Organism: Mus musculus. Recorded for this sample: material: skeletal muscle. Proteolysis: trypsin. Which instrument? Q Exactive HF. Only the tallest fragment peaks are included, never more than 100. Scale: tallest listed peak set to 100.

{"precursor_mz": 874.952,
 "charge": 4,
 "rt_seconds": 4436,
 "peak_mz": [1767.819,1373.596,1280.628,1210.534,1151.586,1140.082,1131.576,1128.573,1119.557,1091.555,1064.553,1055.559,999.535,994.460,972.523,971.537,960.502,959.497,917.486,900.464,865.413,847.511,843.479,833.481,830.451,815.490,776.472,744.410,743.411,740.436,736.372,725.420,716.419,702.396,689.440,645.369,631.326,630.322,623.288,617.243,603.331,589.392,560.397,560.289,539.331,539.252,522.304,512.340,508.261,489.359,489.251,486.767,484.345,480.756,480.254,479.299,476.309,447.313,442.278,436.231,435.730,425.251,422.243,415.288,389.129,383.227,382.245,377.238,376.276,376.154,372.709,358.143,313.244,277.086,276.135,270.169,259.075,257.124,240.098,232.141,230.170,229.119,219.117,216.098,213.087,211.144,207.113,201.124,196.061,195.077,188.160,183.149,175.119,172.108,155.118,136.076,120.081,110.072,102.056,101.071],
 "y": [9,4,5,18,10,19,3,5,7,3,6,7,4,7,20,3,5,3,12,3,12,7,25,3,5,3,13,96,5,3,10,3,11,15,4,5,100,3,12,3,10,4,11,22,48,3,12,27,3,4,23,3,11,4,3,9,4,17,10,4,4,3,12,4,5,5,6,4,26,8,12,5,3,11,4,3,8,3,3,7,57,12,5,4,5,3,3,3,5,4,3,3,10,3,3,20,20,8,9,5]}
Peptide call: [TMT6plex]-SGDAAIVEM[Oxidation]VPGK[TMT6plex]PMC[Carbamidomethyl]VESFSQYPPLGR (prob. 99%)
Molecular formula: C148[13C]8H248N36[15N]2O46S3; Theoretical neutral mass: 3495.7606 Da; Bonds covered: 20 of 27; Protein's organism: Mus musculus
Matched peaks: 101.071 [Q immonium]; 102.056 [E immonium]; 120.081 [F immonium]; 136.076 [Y immonium]; 175.119 [y1+]; 183.149 [internal-PL-CO]; 201.124 [internal-VE-CO]; 211.144 [internal-PL]; 216.098 [internal-SQ]; 229.119 [internal-VE]; 230.170 [intact tag]; 232.141 [y2+]; 259.075 [internal-EM[Oxidation]-H2O]; 270.169 [y5++]; 277.086 [internal-EM[Oxidation]]; 358.143 [internal-VEM[Oxidation]-H2O]; 376.154 [internal-VEM[Oxidation]]; 389.129 [internal-PMC[Carbamidomethyl]]; 415.288 [internal-GK[TMT6plex]]; 425.251 [y4-NH3+]; 442.278 [y4+]; 489.251 [b3+]; 512.340 [internal-PGK[TMT6plex]]; 522.304 [y5-NH3+]; 539.331 [y5+]; 560.289 [b4+]; 603.331 [a5+]; 617.243 [internal-PMC[Carbamidomethyl]VE]; 631.326 [b5+]; 702.396 [y6+]; 716.419 [a6+]; 740.436 [internal-PGK[TMT6plex]PM]; 744.410 [b6+]; 815.490 [a7+]; 830.451 [y7+]; 843.479 [b7+]; 900.464 [y8-NH3+]; 917.486 [y8+]; 972.523 [b8+]; 1055.559 [b9-CH4SO+]; 1064.553 [y9+]; 1091.555 [y17++]; 1119.557 [b9+]; 1131.576 [y18-NH3++]; 1140.082 [y18++]; 1151.586 [y10+]; 1280.628 [y11+]; 1767.819 [y15+]